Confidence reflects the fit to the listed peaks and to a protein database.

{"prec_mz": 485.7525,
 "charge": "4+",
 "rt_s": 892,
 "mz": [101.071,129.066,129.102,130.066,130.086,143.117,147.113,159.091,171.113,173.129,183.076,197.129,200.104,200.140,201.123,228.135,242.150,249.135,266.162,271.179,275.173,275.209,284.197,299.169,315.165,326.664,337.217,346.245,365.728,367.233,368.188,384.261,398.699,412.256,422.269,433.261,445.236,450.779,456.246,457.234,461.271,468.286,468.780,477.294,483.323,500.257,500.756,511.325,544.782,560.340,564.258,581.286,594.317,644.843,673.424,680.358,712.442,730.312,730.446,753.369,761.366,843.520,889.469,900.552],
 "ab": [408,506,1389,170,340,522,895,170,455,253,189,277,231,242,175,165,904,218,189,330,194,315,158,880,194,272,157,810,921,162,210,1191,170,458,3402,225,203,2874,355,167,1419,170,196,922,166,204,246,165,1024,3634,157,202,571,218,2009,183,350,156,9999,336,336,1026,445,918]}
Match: KHWEATVAQKEEDLQK, 90%
Intensity explained: 18%; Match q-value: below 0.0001; Source protein: Capsular exopolysaccharide family (Amuc_1413, B2UKW3); Residues whose order the peaks leave open: K1-H2, W3-E4, A8-Q9, E11-L14
Assignments: 147.113 y1 +K | 275.173 y2 +Q | 761.366 y6 | 889.469 y7 +K | 445.236 y7 2+ | 544.782 y9 2+ +AQ | 594.317 y10 2+ +V | 644.843 y11 2+ +T | 680.358 y12 2+ +A | 266.162 b2 +KH | 581.286 b4 +WE | 326.664 b5 2+ +A | 753.369 b6 +T | 129.102 y1-H2O | 130.086 y1-NH3 | 500.257 y8-H2O 2+ | 500.756 y8-NH3 2+ | 249.135 b2-NH3 | 564.258 b4-NH3 | 368.188 b6-H2O 2+ | 101.071 imm Q | 159.091 imm W
Likely co-fragmented peptide: AGLGLVDAKK (2+, m/z 486.30): 129.066 b2 | 242.150 b3 | 275.209 y2 | 346.245 y3 | 412.256 b5 | 461.271 y4 | 511.325 b6 | 560.340 y5 | 673.424 y6 | 730.446 y7 | 900.552 y9

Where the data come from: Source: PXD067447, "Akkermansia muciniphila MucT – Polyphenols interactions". The sample derives from Akkermansia muciniphila ATCC BAA-835. Sample conditions: strain: MucT (ATCC BAA-835); material: cells; medium: basal medium; treatment: vehicle control; time: 12 h. The digestion used trypsin. These are HCD spectra acquired on Orbitrap Exploris 480.